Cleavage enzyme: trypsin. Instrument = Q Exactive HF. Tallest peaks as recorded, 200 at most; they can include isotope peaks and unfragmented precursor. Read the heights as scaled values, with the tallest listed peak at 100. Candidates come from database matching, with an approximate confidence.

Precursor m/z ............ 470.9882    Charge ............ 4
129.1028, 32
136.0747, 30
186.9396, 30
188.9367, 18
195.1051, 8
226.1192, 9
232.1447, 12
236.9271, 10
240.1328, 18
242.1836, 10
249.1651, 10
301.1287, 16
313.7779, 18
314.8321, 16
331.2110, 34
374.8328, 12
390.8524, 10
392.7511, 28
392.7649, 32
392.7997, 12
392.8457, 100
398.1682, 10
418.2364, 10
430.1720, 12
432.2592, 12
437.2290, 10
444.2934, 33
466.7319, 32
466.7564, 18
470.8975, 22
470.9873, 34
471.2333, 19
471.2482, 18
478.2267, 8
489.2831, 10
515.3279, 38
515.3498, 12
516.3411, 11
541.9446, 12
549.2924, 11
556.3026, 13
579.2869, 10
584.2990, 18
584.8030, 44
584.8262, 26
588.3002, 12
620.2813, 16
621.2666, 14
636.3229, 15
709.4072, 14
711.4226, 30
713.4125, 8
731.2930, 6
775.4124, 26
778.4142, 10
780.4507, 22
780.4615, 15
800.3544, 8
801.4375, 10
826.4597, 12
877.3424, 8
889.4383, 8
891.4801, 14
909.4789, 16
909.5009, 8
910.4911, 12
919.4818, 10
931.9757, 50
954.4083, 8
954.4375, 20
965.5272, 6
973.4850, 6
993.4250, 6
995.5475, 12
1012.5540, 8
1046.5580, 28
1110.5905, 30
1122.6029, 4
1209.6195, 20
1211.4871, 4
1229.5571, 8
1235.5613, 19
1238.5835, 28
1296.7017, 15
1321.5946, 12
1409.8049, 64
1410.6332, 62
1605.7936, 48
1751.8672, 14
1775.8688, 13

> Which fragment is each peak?
y15-H2O: 1605.7936
y5: 515.3279
y3: 331.2110
y4: 444.2934
prec-NH3++++: 466.7319
imm Y: 136.0747
y10: 1046.5580
y8: 780.4507
y11: 1209.6195
b8-H2O: 954.4375
b2-H2O: 240.1328
y7: 709.4072
y16: 1751.8672
y9-H2O: 891.4801
y15+++: 541.9446
int. YHE: 430.1720
y2: 232.1447
y9: 909.5009
b11: 1229.5571
b8-NH3++: 478.2267

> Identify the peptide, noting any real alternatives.
  EKQNTAYHEAGHAIVGR - very high, 99%

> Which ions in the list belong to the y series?
y2, y3, y4, y5, y7, y8, y9, y10, y11, y15 and y16.

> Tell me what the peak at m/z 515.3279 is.
For m/z 515.3279, the assignment is y5: the last 5 residues (AIVGR), charge 1+.